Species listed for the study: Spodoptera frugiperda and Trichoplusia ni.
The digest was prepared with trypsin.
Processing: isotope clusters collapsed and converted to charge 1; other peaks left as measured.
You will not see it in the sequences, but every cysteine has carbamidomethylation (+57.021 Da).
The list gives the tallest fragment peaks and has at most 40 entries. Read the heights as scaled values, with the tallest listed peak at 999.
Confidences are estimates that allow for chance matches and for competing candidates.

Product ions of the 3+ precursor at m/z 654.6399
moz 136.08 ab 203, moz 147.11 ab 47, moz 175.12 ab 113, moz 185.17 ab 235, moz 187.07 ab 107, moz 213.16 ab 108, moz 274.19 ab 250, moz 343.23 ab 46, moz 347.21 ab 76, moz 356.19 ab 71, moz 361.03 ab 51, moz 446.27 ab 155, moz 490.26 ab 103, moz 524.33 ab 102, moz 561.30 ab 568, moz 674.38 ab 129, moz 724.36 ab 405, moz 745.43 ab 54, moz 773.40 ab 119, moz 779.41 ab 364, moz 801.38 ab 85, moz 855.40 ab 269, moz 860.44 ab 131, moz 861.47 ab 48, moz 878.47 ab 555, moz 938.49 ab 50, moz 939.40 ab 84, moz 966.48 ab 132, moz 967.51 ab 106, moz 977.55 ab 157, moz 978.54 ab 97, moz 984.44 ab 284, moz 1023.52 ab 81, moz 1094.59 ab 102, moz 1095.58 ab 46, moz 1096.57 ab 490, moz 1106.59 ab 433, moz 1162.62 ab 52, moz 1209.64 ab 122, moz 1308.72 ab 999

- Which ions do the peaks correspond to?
  175.12 [y1] | 274.19 [y2] | 490.26 [y4] | 561.30 [y5] | 674.38 [y6] | 860.44 [y8] | 1023.52 [y9] | 773.40 [y15(2+)] | 187.07 [b2] | 939.40 [b10] | 136.08 [Imm-Y]

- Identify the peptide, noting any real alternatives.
  - GEDDPPSGALYDALATDVR, 0.99